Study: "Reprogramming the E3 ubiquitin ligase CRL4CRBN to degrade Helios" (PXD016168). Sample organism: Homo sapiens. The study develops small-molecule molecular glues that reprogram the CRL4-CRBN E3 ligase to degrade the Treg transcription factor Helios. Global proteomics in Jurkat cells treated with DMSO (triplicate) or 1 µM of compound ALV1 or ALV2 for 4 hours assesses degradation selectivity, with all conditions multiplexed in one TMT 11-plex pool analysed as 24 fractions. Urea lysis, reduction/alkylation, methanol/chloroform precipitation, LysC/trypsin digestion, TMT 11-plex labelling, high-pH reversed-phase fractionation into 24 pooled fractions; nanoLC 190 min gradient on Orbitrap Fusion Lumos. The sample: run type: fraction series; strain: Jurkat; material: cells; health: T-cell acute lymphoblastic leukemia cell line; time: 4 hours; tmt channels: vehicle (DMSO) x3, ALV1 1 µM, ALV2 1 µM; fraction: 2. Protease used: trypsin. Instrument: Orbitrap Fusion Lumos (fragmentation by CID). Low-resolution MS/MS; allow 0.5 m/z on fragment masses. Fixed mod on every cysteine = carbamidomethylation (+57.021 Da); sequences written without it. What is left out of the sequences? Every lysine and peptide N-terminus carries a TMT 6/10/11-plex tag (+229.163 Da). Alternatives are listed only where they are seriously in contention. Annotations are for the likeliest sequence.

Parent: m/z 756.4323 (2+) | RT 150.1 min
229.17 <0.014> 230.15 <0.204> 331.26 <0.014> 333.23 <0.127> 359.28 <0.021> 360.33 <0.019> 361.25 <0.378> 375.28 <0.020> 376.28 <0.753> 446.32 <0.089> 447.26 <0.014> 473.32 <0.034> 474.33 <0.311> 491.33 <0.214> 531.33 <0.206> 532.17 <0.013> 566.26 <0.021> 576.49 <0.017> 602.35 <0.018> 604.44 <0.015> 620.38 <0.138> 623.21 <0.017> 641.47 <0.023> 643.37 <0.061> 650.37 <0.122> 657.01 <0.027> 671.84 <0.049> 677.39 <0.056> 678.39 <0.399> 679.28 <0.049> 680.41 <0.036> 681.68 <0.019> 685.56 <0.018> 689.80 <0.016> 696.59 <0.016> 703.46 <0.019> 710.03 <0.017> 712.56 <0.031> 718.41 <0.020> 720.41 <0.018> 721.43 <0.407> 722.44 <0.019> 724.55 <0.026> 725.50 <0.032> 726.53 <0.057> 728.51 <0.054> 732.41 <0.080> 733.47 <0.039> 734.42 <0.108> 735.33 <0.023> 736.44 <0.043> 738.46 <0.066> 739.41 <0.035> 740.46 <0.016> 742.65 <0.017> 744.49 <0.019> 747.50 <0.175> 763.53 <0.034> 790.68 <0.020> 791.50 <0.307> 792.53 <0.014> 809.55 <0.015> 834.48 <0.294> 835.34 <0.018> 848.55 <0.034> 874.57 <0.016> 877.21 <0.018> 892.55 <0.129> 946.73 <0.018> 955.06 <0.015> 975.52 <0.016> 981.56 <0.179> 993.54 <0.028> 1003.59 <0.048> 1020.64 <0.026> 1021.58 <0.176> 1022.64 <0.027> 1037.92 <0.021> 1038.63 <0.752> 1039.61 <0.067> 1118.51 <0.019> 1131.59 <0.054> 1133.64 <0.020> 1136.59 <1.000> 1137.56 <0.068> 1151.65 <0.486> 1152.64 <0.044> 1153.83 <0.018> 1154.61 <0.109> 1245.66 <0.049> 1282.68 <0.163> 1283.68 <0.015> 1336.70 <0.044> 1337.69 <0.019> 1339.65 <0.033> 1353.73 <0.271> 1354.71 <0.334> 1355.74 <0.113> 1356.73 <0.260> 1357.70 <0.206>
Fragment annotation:
  376.28 y1 +K
  491.33 y2 +D
  620.38 y3 +E
  721.43 y4 +T
  834.48 y5 +L
  981.56 y6 +F
  1038.63 y7 +G
  1151.65 y8 +I
  361.25 b1 +M
  474.33 b2 +I
  531.33 b3 +G
  678.39 b4 +F
  791.50 b5 +L
  892.55 b6 +T
  1021.58 b7 +E
  1136.59 b8 +D
  359.28 y1-NH3
  473.32 y2-H2O
  1020.64 y7-H2O
  1003.59 b7-H2O
  333.23 a1
  446.32 a2
  650.37 a4
  763.53 a5
  993.54 a7
  747.50 p-H2O++
  532.17 b3 iso1
  679.28 b4 iso1
  722.44 y4 iso1
  792.53 b5 iso1
  835.34 y5 iso1
  1022.64 b7 iso1
  1039.61 y7 iso1
  1137.56 b8 iso1
  1152.64 y8 iso1
Suggested sequence: MIGFLTEDK, probability 99%
Mods: only the fixed ones
Elemental formula: C63[13C]8H116N12[15N]2O19S
Theoretical neutral mass: 1510.8471 Da
Error: +2.0 ppm
Protein match: T-cell surface glycoprotein CD3 gamma chain (CD3G, P09693)
Protein positions: 61-69
Observed mass: 1510.850 Da